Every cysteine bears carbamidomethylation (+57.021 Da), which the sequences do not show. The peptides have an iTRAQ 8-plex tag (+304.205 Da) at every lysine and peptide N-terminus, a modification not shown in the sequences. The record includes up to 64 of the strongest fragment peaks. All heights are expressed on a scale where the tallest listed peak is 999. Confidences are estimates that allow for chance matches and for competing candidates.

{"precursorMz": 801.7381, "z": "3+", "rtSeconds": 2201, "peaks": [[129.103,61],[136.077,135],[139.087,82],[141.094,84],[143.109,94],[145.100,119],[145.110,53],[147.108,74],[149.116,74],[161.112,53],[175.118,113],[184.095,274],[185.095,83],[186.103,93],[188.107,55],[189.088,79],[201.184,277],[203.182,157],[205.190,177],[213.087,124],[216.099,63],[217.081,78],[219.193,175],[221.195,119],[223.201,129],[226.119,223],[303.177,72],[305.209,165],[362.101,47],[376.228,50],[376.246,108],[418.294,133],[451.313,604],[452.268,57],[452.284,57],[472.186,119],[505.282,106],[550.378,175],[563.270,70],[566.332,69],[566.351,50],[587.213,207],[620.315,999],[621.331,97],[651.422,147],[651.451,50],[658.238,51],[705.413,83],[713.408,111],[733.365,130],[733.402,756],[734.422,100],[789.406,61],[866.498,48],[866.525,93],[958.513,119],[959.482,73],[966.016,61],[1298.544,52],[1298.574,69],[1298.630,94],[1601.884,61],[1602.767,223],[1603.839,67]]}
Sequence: AEDIPQMDDAFSQTVK - probable
Mods: only the fixed ones | Chemical formula: C90[13C]14H167N25[15N]2O35S | Mass error: -13.5 ppm | Share of listed intensity explained: 40% | Backbone bonds with an ion: 9 of 15 | Species: Felis catus
Interpreted peaks: b3 at 620.315, b4 at 733.402, y1 at 451.313, y2 at 550.378, tag ion at 305.209, y3 at 651.422, internal PQMD at 472.186, b6 at 958.513, b1 at 376.246, b2 at 505.282, y5 at 866.525, internal MDD at 362.101

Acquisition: This one is from Felis catus. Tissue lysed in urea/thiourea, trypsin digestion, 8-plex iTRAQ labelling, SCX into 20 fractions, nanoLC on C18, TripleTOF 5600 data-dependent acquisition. The proteins were cleaved with trypsin. The measurements were made on TripleTOF 5600.